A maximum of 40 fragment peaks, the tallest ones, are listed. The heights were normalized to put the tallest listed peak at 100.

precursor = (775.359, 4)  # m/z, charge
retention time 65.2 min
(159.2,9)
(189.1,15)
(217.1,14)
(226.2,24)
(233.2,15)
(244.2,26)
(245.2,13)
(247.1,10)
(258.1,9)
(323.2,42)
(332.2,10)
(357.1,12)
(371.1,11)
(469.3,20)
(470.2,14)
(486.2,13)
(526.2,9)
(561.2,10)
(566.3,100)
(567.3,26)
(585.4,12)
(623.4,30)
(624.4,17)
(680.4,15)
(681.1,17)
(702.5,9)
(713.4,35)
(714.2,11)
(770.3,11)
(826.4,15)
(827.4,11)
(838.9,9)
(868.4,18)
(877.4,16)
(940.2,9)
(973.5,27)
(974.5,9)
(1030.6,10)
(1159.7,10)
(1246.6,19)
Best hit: [+57.0215]-NC[+57.0215]GGDC[+57.0215]KPC[+57.0215]IC[+57.0215]TGSEVSSVFIFPPKPK, probability 0.25; else NC[+57.0215]GGD[+57.0215]C[+57.0215]KPC[+57.0215]IC[+57.0215]TGSEVSSVFIFPPKPK, probability 0.10; else another sequence or form, probability 0.65
Same sequence; the site is what is uncertain.
Precursor neutral mass: 3097.407 Da
Assigned peaks, taking the likeliest candidate:
566.3,y5
713.4,y6
973.5,y8
244.2,y2
567.3,y5 iso1
469.3,y4
1246.6,y11
868.4,b15-H2O++
877.4,b15++
826.4,y7
357.1,y6++
371.1,b3-H2O
714.2,y6 iso1
1159.7,y10
561.2,b5
974.5,y8 iso1

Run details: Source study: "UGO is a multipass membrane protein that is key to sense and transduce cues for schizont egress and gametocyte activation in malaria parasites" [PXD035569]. The sample originates from Plasmodium berghei ANKA. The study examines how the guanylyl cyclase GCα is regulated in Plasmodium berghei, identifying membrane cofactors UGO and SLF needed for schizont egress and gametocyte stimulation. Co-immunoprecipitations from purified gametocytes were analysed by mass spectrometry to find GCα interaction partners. Sample details: strain: ANKA; material: purified gametocytes; extract: co-immunoprecipitation, on-bead trypsin digest. Proteins were subjected to digestion with trypsin. Note that the instrument was Orbitrap Fusion Lumos. Low-resolution MS/MS; allow 0.5 m/z on fragment masses.